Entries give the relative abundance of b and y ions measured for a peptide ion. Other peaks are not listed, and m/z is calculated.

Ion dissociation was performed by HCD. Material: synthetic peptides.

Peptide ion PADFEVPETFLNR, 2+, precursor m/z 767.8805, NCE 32
m/z:169.097 | intensity:177 | id:b_2 / m/z:175.119 | intensity:233 | id:y_1 / m/z:284.124 | intensity:465 | id:b_3 / m/z:289.162 | intensity:20 | id:y_2 / m/z:390.206 | intensity:16 | id:y_6 2+ /
m/z:402.246 | intensity:40 | id:y_3 / m/z:431.193 | intensity:98 | id:b_4 / m/z:438.732 | intensity:18 | id:y_7 2+ / m/z:488.267 | intensity:19 | id:y_8 2+ / m/z:549.314 | intensity:10 | id:y_4 /
m/z:560.235 | intensity:353 | id:b_5 / m/z:650.362 | intensity:77 | id:y_5 / m/z:659.304 | intensity:92 | id:b_6 / m/z:779.405 | intensity:13 | id:y_6 / m/z:876.457 | intensity:999 | id:y_7 /
m/z:885.399 | intensity:3 | id:b_8 / m/z:975.526 | intensity:227 | id:y_8 / m/z:1104.568 | intensity:131 | id:y_9 / m/z:1246.599 | intensity:11 | id:b_11 / m/z:1251.637 | intensity:43 | id:y_10 /
m/z:1366.664 | intensity:111 | id:y_11 / m/z:1437.701 | intensity:23 | id:y_12

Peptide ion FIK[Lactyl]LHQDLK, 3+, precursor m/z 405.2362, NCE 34
m/z:147.113 | intensity:994 | id:y_1 / m/z:260.197 | intensity:999 | id:y_2 / m/z:261.160 | intensity:39 | id:b_2 / m/z:320.674 | intensity:85 | id:y_5 2+ / m/z:375.224 | intensity:151 | id:y_3 /
m/z:461.276 | intensity:84 | id:b_3 / m/z:477.274 | intensity:259 | id:y_7 2+ / m/z:503.282 | intensity:252 | id:y_4 / m/z:640.341 | intensity:529 | id:y_5 / m/z:753.425 | intensity:374 | id:y_6 /
m/z:953.541 | intensity:223 | id:y_7

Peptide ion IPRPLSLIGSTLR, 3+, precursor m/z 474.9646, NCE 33
m/z:175.119 | intensity:196 | id:y_1 / m/z:211.144 | intensity:11 | id:b_2 / m/z:288.203 | intensity:44 | id:y_2 / m/z:323.698 | intensity:14 | id:y_6 2+ / m/z:332.711 | intensity:15 | id:b_6 2+ /
m/z:367.245 | intensity:41 | id:b_3 / m/z:389.251 | intensity:46 | id:y_3 / m/z:389.253 | intensity:46 | id:b_7 2+ / m/z:474.305 | intensity:164 | id:b_9 2+ / m/z:476.283 | intensity:120 | id:y_4 /
m/z:533.304 | intensity:999 | id:y_5 / m/z:577.382 | intensity:24 | id:b_5 / m/z:646.388 | intensity:473 | id:y_6 / m/z:655.401 | intensity:274 | id:y_12 2+ / m/z:664.414 | intensity:309 | id:b_6 /
m/z:759.472 | intensity:31 | id:y_7 / m/z:777.498 | intensity:435 | id:b_7 / m/z:1056.641 | intensity:47 | id:y_10